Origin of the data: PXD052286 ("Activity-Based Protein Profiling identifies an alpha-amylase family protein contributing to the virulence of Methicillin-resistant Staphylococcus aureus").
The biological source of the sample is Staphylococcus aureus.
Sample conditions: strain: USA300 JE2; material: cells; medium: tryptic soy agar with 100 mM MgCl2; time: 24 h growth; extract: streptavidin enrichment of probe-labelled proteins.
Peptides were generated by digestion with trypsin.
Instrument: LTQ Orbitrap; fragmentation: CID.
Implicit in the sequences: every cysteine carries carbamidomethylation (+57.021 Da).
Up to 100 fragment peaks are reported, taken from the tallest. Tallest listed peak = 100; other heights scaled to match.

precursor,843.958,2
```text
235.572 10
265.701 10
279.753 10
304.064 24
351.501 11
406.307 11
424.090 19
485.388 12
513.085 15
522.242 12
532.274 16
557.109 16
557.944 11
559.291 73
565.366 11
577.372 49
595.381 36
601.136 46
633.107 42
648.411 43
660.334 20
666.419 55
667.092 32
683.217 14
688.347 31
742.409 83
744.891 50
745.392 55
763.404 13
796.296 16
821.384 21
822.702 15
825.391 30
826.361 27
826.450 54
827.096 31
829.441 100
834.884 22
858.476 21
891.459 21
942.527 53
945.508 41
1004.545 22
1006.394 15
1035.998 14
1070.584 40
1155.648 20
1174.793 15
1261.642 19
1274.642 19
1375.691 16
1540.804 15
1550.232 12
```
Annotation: 532.274 y5; 688.347 y14++; 742.409 y7; 744.891 y15++; 745.392 b8; 829.441 y8; 858.476 b9; 942.527 y9; 945.508 b10; 1070.584 y11; 1155.648 b12; 1274.642 y13; 1375.691 y14; 1540.804 b16
Top candidate: VVITGM(ox)GALSPIGNDVK
Estimated confidence: firm, 99%
Also possible: n/a
Theoretical neutral mass: 1685.9022 Da; Share of listed intensity explained: 38%; Bond coverage: 9 of 16; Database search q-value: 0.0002; Measured neutral mass: 1685.901 Da